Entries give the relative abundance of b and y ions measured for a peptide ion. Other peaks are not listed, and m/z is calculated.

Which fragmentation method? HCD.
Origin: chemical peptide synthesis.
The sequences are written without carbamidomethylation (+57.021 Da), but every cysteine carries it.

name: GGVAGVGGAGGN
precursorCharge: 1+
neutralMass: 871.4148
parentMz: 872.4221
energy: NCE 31
peaks:
  - {mz: 133.061, ab: 0.070, ion: "y1"}
  - {mz: 190.082, ab: 0.100, ion: "y2"}
  - {mz: 214.119, ab: 0.110, ion: "b3"}
  - {mz: 247.104, ab: 0.230, ion: "y3"}
  - {mz: 285.156, ab: 0.150, ion: "b4"}
  - {mz: 318.141, ab: 0.130, ion: "y4"}
  - {mz: 342.177, ab: 0.720, ion: "b5"}
  - {mz: 375.162, ab: 0.240, ion: "y5"}
  - {mz: 432.184, ab: 1.000, ion: "y6"}
  - {mz: 441.246, ab: 0.350, ion: "b6"}
  - {mz: 498.267, ab: 0.120, ion: "b7"}
  - {mz: 531.252, ab: 0.170, ion: "y7"}
  - {mz: 555.289, ab: 0.130, ion: "b8"}
  - {mz: 588.274, ab: 0.460, ion: "y8"}
  - {mz: 626.326, ab: 0.270, ion: "b9"}
  - {mz: 659.311, ab: 0.300, ion: "y9"}
  - {mz: 683.347, ab: 0.100, ion: "b10"}
  - {mz: 740.369, ab: 0.150, ion: "b11"}

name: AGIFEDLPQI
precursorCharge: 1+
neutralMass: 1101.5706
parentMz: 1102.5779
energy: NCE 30
peaks:
  - {mz: 242.150, ab: 0.210, ion: "b3"}
  - {mz: 260.160, ab: 0.080, ion: "y2"}
  - {mz: 357.213, ab: 1.000, ion: "y3"}
  - {mz: 389.218, ab: 0.060, ion: "b4"}
  - {mz: 470.297, ab: 0.100, ion: "y4"}
  - {mz: 518.261, ab: 0.080, ion: "b5"}
  - {mz: 633.288, ab: 0.310, ion: "b6"}
  - {mz: 746.372, ab: 0.130, ion: "b7"}

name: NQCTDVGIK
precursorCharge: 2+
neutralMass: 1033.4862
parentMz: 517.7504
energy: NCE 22
peaks:
  - {mz: 147.113, ab: 0.100, ion: "y1"}
  - {mz: 243.109, ab: 0.450, ion: "b2"}
  - {mz: 260.197, ab: 0.010, ion: "y2"}
  - {mz: 317.218, ab: 0.130, ion: "y3"}
  - {mz: 396.700, ab: 0.020, ion: "y7(2+)"}
  - {mz: 403.139, ab: 0.090, ion: "b3"}
  - {mz: 416.287, ab: 0.130, ion: "y4"}
  - {mz: 460.729, ab: 0.200, ion: "y8(2+)"}
  - {mz: 531.314, ab: 0.070, ion: "y5"}
  - {mz: 619.214, ab: 0.050, ion: "b5"}
  - {mz: 632.361, ab: 0.210, ion: "y6"}
  - {mz: 718.282, ab: 0.020, ion: "b6"}
  - {mz: 792.392, ab: 1.000, ion: "y7"}
  - {mz: 888.388, ab: 0.030, ion: "b8"}